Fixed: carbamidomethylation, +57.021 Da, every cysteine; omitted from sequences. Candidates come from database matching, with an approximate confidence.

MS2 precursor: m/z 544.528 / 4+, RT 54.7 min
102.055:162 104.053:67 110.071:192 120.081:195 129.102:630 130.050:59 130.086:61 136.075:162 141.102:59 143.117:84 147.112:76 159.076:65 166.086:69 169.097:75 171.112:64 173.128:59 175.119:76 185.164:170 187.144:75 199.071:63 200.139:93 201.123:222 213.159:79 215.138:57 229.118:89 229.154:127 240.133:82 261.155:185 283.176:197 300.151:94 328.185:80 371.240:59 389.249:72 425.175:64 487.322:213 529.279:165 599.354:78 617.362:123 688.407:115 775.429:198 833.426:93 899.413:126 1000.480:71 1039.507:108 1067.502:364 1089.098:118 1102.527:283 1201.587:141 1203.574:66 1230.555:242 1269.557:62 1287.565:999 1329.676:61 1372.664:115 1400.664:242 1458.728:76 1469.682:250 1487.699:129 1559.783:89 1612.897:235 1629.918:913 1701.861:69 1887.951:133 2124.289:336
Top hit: [+42.0106]-SSAHFNRGPAYGLSAEVKNK
Confidence: near certain, 99%
Modifications: acetylation on the N-terminus
Elemental formula: C95H147N29O30
Calculated mass: 2174.0869 Da
Share of listed intensity explained: 59%
Bond coverage: 13 of 19
Taxon: Mus musculus
Measured neutral mass: 2174.083 Da
Residues the ladder does not order: S2-A3, F5-G8, P9-A10, E16-V17
Fragment matches:
102.055 162 a(1)+
104.053 67 unassigned
110.071 192 imm H
120.081 195 imm F
129.102 630 y(1)-H2O+
130.050 59 b(1)+
130.086 61 y(1)-NH3+
136.075 162 imm Y
141.102 59 internal PA-CO
143.117 84 internal GL-CO
147.112 76 y(1)+
159.076 65 internal SA
166.086 69 unassigned
169.097 75 internal PA
171.112 64 internal GL
173.128 59 internal LS-CO
175.119 76 unassigned
185.164 170 unassigned
187.144 75 unassigned
199.071 63 b(2)-H2O+
200.139 93 unassigned
201.123 222 internal LS
213.159 79 unassigned
215.138 57 unassigned
229.118 89 internal EV
229.154 127 unassigned
240.133 82 unassigned
261.155 185 y(2)+
283.176 197 unassigned
300.151 94 unassigned
328.185 80 unassigned
371.240 59 y(3)-H2O+
389.249 72 y(3)+
425.175 64 b(4)+
487.322 213 unassigned
529.279 165 unassigned
599.354 78 y(5)-H2O+
617.362 123 y(5)+
688.407 115 y(6)+
775.429 198 y(7)+
833.426 93 unassigned
899.413 126 b(8)+
1000.480 71 unassigned
1039.507 108 a(10)+
1067.502 364 b(10)+
1089.098 118 unassigned
1102.527 283 unassigned
1201.587 141 unassigned
1203.574 66 unassigned
1230.555 242 b(11)+
1269.557 62 b(12)-H2O+
1287.565 999 b(12)+
1329.676 61 unassigned
1372.664 115 a(13)+
1400.664 242 b(13)+
1458.728 76 unassigned
1469.682 250 b(14)-H2O+
1487.699 129 b(14)+
1559.783 89 unassigned
1612.897 235 unassigned
1629.918 913 unassigned
1701.861 69 unassigned
1887.951 133 y(17)+
2124.289 336 unassigned

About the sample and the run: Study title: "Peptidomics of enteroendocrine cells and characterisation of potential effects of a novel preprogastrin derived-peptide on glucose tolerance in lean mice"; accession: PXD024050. Species: Mus musculus. Protease treatment was omitted before the peptides were measured. MS instrument: Q Exactive.